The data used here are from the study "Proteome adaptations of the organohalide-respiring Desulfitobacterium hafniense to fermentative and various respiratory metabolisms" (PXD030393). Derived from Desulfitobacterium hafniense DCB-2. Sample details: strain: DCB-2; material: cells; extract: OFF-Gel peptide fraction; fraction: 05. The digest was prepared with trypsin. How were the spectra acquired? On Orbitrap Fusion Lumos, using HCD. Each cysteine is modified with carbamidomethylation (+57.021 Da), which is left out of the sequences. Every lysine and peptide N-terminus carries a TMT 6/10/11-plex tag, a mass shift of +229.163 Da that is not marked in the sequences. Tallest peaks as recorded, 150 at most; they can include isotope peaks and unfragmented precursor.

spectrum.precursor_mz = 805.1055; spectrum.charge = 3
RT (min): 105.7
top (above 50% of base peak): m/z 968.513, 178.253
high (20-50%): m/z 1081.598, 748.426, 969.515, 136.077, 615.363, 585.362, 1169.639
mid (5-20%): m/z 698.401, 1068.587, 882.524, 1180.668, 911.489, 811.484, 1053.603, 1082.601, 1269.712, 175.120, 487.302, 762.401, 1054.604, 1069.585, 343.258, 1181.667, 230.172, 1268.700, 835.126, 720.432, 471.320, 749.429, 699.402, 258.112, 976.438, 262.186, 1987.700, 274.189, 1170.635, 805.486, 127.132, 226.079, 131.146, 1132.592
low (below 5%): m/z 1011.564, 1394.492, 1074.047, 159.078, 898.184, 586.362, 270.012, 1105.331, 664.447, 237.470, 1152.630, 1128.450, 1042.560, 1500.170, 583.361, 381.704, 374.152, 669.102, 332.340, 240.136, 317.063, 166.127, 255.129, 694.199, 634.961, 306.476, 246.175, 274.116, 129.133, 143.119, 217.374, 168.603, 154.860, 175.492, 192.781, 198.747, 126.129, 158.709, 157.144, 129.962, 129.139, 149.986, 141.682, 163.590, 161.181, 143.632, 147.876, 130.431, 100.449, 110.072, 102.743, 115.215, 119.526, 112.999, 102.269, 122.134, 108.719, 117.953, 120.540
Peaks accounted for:
y1 +R	175.120
y2 +V	274.189
y4 +NV	487.302
y6 +GA	615.363
y7 +M(+15.99)	762.401
y7++	381.704
y11	1132.592
b1 +I	343.258
b2 +Q	471.320
b3 +N	585.362
b4 +Y	748.426
b5 +Y	911.489
b6 +G	968.513
b7 +I	1081.598
b8 +V	1180.668
y7-CH4SO	698.401
y8-CH4SO	811.484
y9-CH4SO	882.524
y10-CH4SO	1011.564
y11-CH4SO	1068.587
y12-CH4SO	1169.639
y13-CH4SO	1268.700
a4	720.432
a7	1053.603
internal-TG	159.078
internal-GEA	258.112
immonium Y	136.077
cleaved tag	230.172
reporter ion	126.129
reporter ion	127.132
reporter ion	129.133
reporter ion	129.139
reporter ion	131.146
b3 iso1	586.362
y7-CH4SO iso1	699.402
b4 iso1	749.429
b6 iso1	969.515
a7 iso1	1054.604
y11-CH4SO iso1	1069.585
b7 iso1	1082.601
y12-CH4SO iso1	1170.635
b8 iso1	1181.667
y13-CH4SO iso1	1269.712
Putative peptide: IQNYYGIVTGEAIM(+15.99)GANVVR [0.99]
Mods: oxidation on M14
Formula: C104[13C]4H174N27[15N]O32S
Theoretical neutral mass: 2412.2674 Da
Intensity explained: 65%
Protein's organism: Desulfitobacterium hafniense
Observed mass: 2412.295 Da
Residues the ladder does not order: G10-I13, G15-A16, N17-V18